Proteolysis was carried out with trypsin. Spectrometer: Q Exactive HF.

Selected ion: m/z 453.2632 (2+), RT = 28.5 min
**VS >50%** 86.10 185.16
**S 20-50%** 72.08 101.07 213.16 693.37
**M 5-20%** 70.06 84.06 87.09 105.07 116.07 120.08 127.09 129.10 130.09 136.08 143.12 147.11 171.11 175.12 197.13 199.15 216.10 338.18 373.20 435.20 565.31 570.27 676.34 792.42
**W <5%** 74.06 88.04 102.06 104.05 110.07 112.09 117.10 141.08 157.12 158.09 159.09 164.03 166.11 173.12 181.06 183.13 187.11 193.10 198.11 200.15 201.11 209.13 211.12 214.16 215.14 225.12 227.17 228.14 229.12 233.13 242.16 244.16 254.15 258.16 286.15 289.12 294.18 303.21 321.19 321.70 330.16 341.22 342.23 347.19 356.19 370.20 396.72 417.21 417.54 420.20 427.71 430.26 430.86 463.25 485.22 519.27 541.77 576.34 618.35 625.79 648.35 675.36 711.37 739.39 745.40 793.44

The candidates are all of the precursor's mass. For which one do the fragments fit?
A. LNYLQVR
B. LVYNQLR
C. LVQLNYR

C
b and y ions matched in the spectrum: 4 for A, 6 for B and 8 for C.

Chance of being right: 98%
Annotation: 86.10 -> immonium L/I, 185.16 -> a2, 693.37 -> y5, 72.08 -> immonium V, 213.16 -> b2, 101.07 -> immonium Q, 338.18 -> y2, 565.31 -> y4, 136.08 -> immonium Y, 175.12 -> y1, 676.34 -> y5-NH3, 435.20 -> y3-NH3, 341.22 -> b3, 347.19 -> y5++, 356.19 -> int(QLN), 396.72 -> y6++, 112.09 -> immonium R-NH3, 158.09 -> y1-NH3